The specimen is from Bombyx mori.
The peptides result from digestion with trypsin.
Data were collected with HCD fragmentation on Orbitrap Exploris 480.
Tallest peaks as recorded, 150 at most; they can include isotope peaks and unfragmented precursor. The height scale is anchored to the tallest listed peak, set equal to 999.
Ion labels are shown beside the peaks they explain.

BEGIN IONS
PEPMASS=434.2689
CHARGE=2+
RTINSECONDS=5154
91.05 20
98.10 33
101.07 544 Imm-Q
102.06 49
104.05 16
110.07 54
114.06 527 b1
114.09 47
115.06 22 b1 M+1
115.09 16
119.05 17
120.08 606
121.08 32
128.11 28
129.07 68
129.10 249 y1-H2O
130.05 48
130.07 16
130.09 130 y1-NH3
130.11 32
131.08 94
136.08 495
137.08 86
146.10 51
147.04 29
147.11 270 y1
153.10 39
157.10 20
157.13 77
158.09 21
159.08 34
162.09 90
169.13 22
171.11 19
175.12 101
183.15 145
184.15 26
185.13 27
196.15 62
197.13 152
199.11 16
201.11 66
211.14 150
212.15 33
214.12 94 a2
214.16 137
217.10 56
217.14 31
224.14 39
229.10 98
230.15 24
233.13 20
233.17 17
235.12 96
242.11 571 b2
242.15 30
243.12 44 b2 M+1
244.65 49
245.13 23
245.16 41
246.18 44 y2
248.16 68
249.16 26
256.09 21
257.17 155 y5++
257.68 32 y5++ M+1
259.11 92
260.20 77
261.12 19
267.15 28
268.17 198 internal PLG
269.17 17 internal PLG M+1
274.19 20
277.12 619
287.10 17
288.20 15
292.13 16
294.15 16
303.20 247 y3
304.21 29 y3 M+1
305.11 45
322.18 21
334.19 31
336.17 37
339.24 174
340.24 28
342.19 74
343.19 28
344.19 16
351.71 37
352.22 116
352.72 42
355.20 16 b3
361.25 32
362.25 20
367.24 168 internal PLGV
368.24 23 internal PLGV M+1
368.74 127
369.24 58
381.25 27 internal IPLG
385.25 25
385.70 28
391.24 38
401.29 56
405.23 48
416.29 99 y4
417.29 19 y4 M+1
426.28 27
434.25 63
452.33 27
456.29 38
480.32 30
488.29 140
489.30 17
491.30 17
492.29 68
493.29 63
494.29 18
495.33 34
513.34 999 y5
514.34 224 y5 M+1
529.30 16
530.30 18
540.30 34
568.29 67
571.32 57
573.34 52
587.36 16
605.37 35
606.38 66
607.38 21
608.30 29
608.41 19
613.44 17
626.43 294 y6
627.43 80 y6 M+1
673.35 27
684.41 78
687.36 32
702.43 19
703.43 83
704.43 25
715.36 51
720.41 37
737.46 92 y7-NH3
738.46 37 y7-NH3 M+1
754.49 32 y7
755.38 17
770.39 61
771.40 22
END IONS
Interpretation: (+42.01)-AQIPLGVK
Chance of being right: 0.99
Could also be: none close
Molecular formula: C40H70N10O11
Calculated mass: 866.5226 Da
Precursor error: +0.8 ppm
Organism: Bombyx mori